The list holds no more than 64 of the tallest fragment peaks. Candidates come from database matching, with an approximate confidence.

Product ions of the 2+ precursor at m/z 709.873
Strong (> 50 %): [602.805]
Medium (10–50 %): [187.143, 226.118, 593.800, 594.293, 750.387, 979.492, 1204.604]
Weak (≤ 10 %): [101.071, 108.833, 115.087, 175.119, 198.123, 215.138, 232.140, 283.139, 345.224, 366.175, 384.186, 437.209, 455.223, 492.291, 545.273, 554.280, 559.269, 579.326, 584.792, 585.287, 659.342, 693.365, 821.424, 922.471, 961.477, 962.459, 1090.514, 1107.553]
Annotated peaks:
101.071,immonium Q
175.119,y1
187.143,a2
198.123,internal PQ-CO
215.138,b2
226.118,internal PQ
232.140,y2
283.139,internal PQG
345.224,y3
384.186,internal PQGT
455.223,internal PQGTA
492.291,y4
545.273,y11-H2O^2+
554.280,y11^2+
579.326,y5
593.800,y12-H2O^2+
594.293,y12-NH3^2+
602.805,y12^2+
659.342,y13^2+
693.365,y6
750.387,y7
821.424,y8
922.471,y9
961.477,y10-H2O
962.459,y10-NH3
979.492,y10
1090.514,y11-NH3
1107.553,y11
1204.604,y12
Call: TLPQGTAGNSFLGR
Reliability: 0.99
Competing matches: nothing close
Mods: none
Formula: C61H99N19O20
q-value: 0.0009
Taxon: Marchantia polymorpha
Observed mass: 1417.731 Da
Order not fixed by the main ion series: none

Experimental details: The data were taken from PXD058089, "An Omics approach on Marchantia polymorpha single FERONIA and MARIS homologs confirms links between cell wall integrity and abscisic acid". The analysed material came from Marchantia polymorpha. Sample details: run type: fraction series; material: thallus with rhizoids; pooled conditions: Tak-1, Tak-2, Mpfer-1, Mpmri-1; extract: strong cation exchange fractionation; fraction: SCX fraction 7. Digested with trypsin. Recorded with HCD fragmentation (instrument: Q Exactive Plus).